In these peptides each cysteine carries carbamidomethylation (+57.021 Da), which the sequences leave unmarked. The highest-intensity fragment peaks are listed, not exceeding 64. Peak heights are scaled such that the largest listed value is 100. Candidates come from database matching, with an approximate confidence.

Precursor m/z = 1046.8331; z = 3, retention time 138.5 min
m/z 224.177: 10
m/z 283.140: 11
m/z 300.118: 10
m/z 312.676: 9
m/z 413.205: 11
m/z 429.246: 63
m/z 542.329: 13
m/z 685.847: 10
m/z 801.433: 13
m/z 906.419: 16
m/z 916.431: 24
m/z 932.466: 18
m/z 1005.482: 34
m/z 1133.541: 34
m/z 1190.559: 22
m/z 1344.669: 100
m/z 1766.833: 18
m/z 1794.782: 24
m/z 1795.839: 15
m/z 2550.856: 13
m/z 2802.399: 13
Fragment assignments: 429.25 [y(4)], 542.33 [y(5) +I], 801.43 [y(7) +CV], 932.47 [y(8) +M], 1344.67 [y(12)], 906.42 [b(7)], 1005.48 [b(8) +V], 1133.54 [b(9) +Q], 1190.56 [b(10) +G], 283.14 [int QGP], 300.12 [int PSD], 413.21 [int IPSD]
Possible sequences:
  YDGDRWLVQGPCSFIPSDLMCVIPNAK (good)
Molecular formula: C139H212N36O41S3 | Precursor mass error: +0.1 ppm | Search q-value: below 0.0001 | Taxon: Leishmania tarentolae | Observed mass: 3137.477 Da | Stretches of unproven order: Y1-L7, P11-I15, P16-L19, C21-V22, P24-K27

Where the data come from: Species listed for the study: Leishmania tarentolae and Trypanosoma cruzi cruzi. The protease used was trypsin. The instrument was Q Exactive, and the fragmentation method was HCD.